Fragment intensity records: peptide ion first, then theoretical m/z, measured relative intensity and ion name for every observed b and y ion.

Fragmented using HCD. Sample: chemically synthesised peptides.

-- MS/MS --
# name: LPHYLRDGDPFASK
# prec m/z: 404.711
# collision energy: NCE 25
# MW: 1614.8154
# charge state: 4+
Product m/z;rel_int;Ion
147.113;290;y1+
211.144;50;b2+
234.145;280;y2+
275.155;60;y5++
305.182;780;y3+
348.203;30;b3+
356.514;60;b9+++
390.729;10;b6++
452.250;170;y4+
469.233;130;y12+++
476.754;10;b8++
501.584;280;y13+++
511.266;70;b4+
534.267;1000;b9++
549.303;140;y5+
553.285;10;y10++
582.793;550;b10++
634.817;90;y11++
656.328;40;b11++
703.347;40;y12++
1067.527;80;b9+

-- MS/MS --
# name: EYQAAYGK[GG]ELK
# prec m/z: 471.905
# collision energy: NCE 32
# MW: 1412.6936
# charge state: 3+
Product m/z;rel_int;Ion
147.113;220;y1+
260.197;200;y2+
293.113;30;b2+
316.192;130;y4++
344.703;40;y5++
389.239;130;y3+
421.172;70;b3+
426.235;320;y6++
461.753;60;y7++
492.209;60;b4+
497.272;40;y8++
563.246;20;b5+
631.377;330;y4+
688.399;1000;y5+
851.462;460;y6+
922.499;130;y7+
993.536;70;y8+

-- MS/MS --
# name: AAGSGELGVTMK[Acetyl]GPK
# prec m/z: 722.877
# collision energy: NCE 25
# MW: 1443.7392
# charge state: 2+
Product m/z;rel_int;Ion
143.081;50;b2+
200.103;30;b3+
244.166;30;y2+
287.135;70;b4+
301.187;150;y3+
344.156;30;b5+
471.293;60;y4+
473.199;130;b6+
486.781;20;y9++
579.813;20;y11++
586.283;200;b7+
602.333;80;y5+
623.329;40;y12++
643.305;60;b8+
651.840;180;y13++
687.358;70;y14++
703.381;400;y6+
742.373;90;b9+
802.449;170;y7+
843.421;30;b10+
859.471;1000;y8+
972.555;440;y9+
974.461;10;b11+
1101.597;90;y10+
1144.567;40;b12+
1158.619;240;y11+
1201.588;20;b13+
1245.651;40;y12+
1302.672;80;y13+

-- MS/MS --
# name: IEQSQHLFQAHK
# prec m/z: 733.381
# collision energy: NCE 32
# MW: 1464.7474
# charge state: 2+
Product m/z;rel_int;Ion
147.113;265;y1+
243.134;471;b2+
284.172;706;y2+
355.209;412;y3+
371.193;382;b3+
440.743;88;y7++
458.225;147;b4+
483.267;294;y4+
548.288;235;y9++
586.283;147;b5+
591.799;88;b10++
630.336;853;y5+
660.328;177;b11++
676.839;588;y11++
723.342;529;b6+
743.420;647;y6+
836.426;471;b7+
880.479;1000;y7+
983.495;323;b8+
1008.537;177;y8+
1095.569;735;y9+
1111.553;353;b9+
1182.590;676;b10+
1319.649;59;b11+
1352.671;59;y11+

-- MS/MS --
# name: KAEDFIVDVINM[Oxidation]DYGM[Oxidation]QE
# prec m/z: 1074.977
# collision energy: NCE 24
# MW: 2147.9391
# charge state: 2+
Product m/z;rel_int;Ion
200.139;21;b2+
276.119;394;y2+
329.182;74;b3+
423.154;181;y3+
444.209;117;b4+
480.176;340;y4+
591.277;149;b5+
643.239;245;y5+
704.361;627;b6+
753.861;11;b13++
758.266;202;y6+
803.430;1000;b7+
835.393;11;b14++
863.903;43;b15++
905.302;181;y7+
918.457;383;b8+
937.421;85;b16++
1017.525;798;b9+
1019.344;809;y8+
1130.609;873;b10+
1132.429;394;y9+
1231.497;96;y10+
1244.652;106;b11+
1346.524;149;y11+
1391.688;74;b12+
1445.592;53;y12+
1506.714;21;b13+
1669.778;11;b14+

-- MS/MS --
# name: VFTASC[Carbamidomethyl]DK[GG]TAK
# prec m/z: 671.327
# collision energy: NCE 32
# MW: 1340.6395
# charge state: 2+
Product m/z;rel_int;Ion
147.113;70;y1+
218.150;40;y2+
247.144;460;b2+
319.198;70;y3+
348.192;170;b3+
418.700;20;y6++
419.229;10;b4+
462.216;120;y7++
497.735;70;y8++
548.259;110;y9++
561.336;160;y4+
621.793;90;y10++
676.362;130;y5+
836.393;290;y6+
923.425;880;y7+
994.462;620;y8+
1095.510;1000;y9+
1242.578;90;y10+

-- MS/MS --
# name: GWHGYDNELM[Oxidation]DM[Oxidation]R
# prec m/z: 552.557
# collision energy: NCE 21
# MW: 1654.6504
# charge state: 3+
Product m/z;rel_int;Ion
175.119;20;y1+
292.612;110;y4++
322.154;90;y2+
349.154;260;y5++
381.167;20;b3+
413.675;30;y6++
415.664;30;b7++
437.181;260;y3+
438.188;40;b4+
470.697;20;y7++
480.186;290;b8++
528.210;140;y8++
536.728;180;b9++
584.217;1000;y4+
601.252;40;b5+
610.245;50;b10++
667.759;20;b11++
697.301;330;y5+
706.782;10;y11++
716.279;70;b6+
826.343;30;y6+
830.322;100;b7+
959.364;360;b8+
1055.413;20;y8+
1072.448;40;b9+

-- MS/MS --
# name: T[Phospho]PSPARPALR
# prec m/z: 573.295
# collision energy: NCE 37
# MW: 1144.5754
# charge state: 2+
Product m/z;rel_int;Ion
175.119;200;y1+
390.746;110;y7++
434.262;50;y8++
456.293;130;y4+
482.788;1000;y9++
780.484;40;y7+
867.516;20;y8+